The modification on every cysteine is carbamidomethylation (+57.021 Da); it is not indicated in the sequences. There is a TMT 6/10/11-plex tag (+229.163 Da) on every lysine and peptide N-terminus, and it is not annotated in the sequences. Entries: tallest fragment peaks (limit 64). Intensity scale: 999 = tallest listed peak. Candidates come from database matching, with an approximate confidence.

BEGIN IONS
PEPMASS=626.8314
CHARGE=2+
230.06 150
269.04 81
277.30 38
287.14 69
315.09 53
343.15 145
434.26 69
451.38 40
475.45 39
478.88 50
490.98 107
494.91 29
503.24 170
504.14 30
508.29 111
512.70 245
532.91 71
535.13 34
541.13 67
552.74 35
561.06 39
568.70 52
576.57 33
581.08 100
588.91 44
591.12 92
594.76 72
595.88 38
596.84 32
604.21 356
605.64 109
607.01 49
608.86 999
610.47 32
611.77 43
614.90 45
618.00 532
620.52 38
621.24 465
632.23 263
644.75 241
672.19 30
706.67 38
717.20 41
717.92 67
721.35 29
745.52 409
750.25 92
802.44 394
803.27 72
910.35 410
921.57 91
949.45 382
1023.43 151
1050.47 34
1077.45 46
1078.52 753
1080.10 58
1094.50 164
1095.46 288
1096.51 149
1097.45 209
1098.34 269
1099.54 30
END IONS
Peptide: LCELGFER
Est. probability: 0.99
Theoretical neutral mass: 1251.6484 Da
Intensity explained: 51%
Bonds covered: 7 of 7
Protein match: UV excision repair protein RAD23 (RAD23, P32628)
Position in protein: 364-371
Species: Saccharomyces cerevisiae
What each peak is: 287.14 (y2-NH3), 315.09 (a1), 343.15 (b1), 434.26 (y3-NH3), 451.38 (y3), 503.24 (b2), 504.14 (b2 isotope), 508.29 (y4), 604.21 (a3), 618.00 (p-H2O++), 621.24 (y5), 632.23 (b3), 745.52 (b4), 750.25 (y6), 802.44 (b5), 803.27 (b5 isotope), 910.35 (y7), 949.45 (b6), 1050.47 (a7), 1078.52 (b7)

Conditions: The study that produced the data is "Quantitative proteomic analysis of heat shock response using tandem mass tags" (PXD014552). The sample analysed here came from Saccharomyces cerevisiae. Conditions of this sample: run type: fraction series; method: TMT 2-plex, multinotch SPS-MS3, Orbitrap Fusion; fraction: super-fraction 2. The fragment scans are low resolution (about ±0.5 m/z).